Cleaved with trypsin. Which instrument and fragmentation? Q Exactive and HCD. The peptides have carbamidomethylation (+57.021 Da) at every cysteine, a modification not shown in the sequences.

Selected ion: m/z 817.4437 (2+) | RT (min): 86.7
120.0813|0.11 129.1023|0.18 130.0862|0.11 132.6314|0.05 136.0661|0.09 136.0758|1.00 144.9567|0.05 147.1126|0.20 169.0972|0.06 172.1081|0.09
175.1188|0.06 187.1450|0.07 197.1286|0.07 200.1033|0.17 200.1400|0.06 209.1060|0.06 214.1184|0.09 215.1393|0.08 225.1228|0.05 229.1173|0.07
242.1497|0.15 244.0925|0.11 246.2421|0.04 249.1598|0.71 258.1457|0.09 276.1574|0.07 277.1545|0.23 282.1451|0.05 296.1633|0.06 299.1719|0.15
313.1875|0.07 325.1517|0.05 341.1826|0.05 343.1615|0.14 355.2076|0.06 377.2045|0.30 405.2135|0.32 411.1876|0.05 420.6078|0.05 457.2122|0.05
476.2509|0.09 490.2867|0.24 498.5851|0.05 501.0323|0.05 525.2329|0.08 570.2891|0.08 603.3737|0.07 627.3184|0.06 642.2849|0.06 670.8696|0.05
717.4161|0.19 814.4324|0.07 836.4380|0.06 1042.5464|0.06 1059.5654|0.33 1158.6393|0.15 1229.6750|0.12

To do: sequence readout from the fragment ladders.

A neutral mass of 1632.873 Da follows from the precursor at m/z 817.4437 with charge 2+.

y ions, from the C-terminus, starting at water plus a proton (19.018):
y1 147.1126: +128.0948 = K
y2 276.1574: +129.0448 = E
y3 377.2045: +101.0471 = T
y4 490.2867: +113.0822 = L/I
y5 603.3737: +113.0870 = L/I
y6 717.4161: +114.0424 = N
y? 1059.5654: +342.1493 = a gap, left open
y? 1158.6393: +99.0739 = V
y? 1229.6750: +71.0357 = A
Mass difference, last y ion to MH+: 404.21 = a gap, left open

b series, N-terminal end first, starting from the mass of a proton (1.007):
b2 277.1545: +276.1472 = tentatively L/I + Y, order unknown
b3 405.2135: +128.0590 = Q
b4 476.2509: +71.0374 = A

Combined: <276.1472>QAV<342.1493>NLLTEK. These steps give only the mass of each gap. L is written for L/I.

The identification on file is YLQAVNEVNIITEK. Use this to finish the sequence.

276.1472 = YL (calculated 276.147)
342.1493 = NEV (calculated 342.154)
Its calculated mass is 1632.872 Da, and the precursor gives 1632.873.

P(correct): 0.99
What each peak is: 147.1126 = y1 | 276.1574 = y2 | 377.2045 = y3 | 490.2867 = y4 | 603.3737 = y5 | 717.4161 = y6 | 1059.5654 = y9 | 1158.6393 = y10 | 1229.6750 = y11 | 277.1545 = b2 | 405.2135 = b3 | 476.2509 = b4 | 129.1023 = y1-H2O | 130.0862 = y1-NH3 | 258.1457 = y2-H2O | 1042.5464 = y9-NH3 | 249.1598 = a2 | 172.1081 = int(QA-CO) | 187.1450 = int(IT-CO) | 197.1286 = int(IT-H2O) | 200.1033 = int(QA) | 214.1184 = int(VN) | 215.1393 = int(IT) | 229.1173 = int(EV) | 242.1497 = int(LQ) | 244.0925 = int(NE) | 299.1719 = int(QAV) | 313.1875 = int(LQA) | 325.1517 = int(VNE-H2O) | 343.1615 = int(VNE) | 136.0758 = Y immonium